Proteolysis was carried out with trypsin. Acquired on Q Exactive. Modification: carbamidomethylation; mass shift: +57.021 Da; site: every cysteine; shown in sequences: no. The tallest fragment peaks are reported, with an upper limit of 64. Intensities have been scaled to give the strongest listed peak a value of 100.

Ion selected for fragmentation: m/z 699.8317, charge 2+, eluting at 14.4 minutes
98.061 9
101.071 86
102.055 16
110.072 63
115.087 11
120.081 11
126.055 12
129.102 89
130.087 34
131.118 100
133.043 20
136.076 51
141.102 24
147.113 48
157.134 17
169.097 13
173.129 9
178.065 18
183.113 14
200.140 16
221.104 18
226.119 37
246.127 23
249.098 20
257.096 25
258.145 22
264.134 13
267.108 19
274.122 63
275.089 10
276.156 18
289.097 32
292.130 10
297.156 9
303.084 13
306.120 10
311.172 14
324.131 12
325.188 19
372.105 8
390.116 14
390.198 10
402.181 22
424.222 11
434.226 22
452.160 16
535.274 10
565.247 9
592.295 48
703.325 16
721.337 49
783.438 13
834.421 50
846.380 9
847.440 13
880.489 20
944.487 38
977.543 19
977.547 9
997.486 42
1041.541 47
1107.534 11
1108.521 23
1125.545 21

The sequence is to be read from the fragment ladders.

Neutral mass 1397.649 Da (precursor m/z 699.8317, 2+).

y ions: C-terminus first, starting mass water plus a proton (19.018):
y1 147.113: +128.095 = K
y2 276.156: +129.043 = E
y4 434.226: +158.070 = a gap, perhaps A + S, or G + T
y5 535.274: +101.048 = T
y6 592.295: +57.021 = G
y7 721.337: +129.042 = E
y8 834.421: +113.084 = L/I
y9 997.486: +163.065 = Y
y10 1125.545: +128.059 = Q
MH+ - last y ion: 273.11 = a gap, perhaps C(+57.02) + L/I, or S + W

b ions, from the N-terminus, starting at a proton (1.007):
b2 274.122: +273.115 = a gap, perhaps C(+57.02) + L/I, or S + W
b3 402.181: +128.059 = Q
b4 565.247: +163.066 = Y

Sequence with mass gaps: [273.115 Da]QYLEGT[158.070 Da]EK. L = Leu or Ile.

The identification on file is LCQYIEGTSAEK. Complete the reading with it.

273.115 Da is LC(+57.02), whose residues add up to 273.115.
158.070 Da is SA, whose residues add up to 158.069.
The whole peptide comes to 1397.650 Da, against 1397.649 measured.

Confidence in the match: secure
Ion assignments: [(129.10, "y1-H2O"), (101.07, "immonium Q"), (274.12, "b2"), (136.08, "immonium Y"), (834.42, "y8"), (721.34, "y7"), (147.11, "y1"), (592.30, "y6"), (997.49, "y9"), (130.09, "y1-NH3"), (1108.52, "y10-NH3"), (246.13, "a2"), (402.18, "b3"), (434.23, "y4"), (258.15, "y2-H2O"), (1125.55, "y10"), (133.04, "immonium C(cam)"), (276.16, "y2"), (102.06, "immonium E"), (703.33, "y7-H2O"), (452.16, "int. CQY"), (1107.53, "y10-H2O"), (535.27, "y5"), (846.38, "b7-H2O"), (565.25, "b4")]